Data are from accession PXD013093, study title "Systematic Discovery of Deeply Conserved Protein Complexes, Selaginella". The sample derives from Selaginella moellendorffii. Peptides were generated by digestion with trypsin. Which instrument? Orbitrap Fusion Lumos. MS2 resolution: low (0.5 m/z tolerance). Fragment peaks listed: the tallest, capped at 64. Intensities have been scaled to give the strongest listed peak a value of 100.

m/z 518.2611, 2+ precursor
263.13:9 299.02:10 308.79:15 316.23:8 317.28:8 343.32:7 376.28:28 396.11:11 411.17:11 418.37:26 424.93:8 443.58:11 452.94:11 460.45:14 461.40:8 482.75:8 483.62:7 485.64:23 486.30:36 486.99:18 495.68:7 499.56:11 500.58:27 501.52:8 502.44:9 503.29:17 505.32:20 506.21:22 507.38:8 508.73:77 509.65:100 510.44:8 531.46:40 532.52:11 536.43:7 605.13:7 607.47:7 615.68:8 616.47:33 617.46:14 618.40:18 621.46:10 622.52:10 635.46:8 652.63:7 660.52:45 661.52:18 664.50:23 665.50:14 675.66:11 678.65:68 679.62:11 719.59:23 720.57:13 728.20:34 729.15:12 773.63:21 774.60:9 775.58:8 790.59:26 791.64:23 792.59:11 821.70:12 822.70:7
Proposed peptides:
1. M(+15.99)DLEITAAR (prob. 99%)
Mods: oxidation on M1
Elemental formula: C42H74N12O16S
Monoisotopic mass: 1034.5066 Da
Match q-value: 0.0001
Observed mass: 1034.508 Da
Stretches of unproven order: M1-D2, A7-R9
Marked peaks: {"b2": 263.13, "y3": 317.28, "b3": 376.28, "y4": 418.37, "b4": 505.32, "p-H2O 2+": 509.65, "y5": 531.46, "y5 M+1": 532.52, "b5": 618.40, "y6": 660.52, "y6 M+1": 661.52, "y7": 773.63, "y7 M+1": 774.60}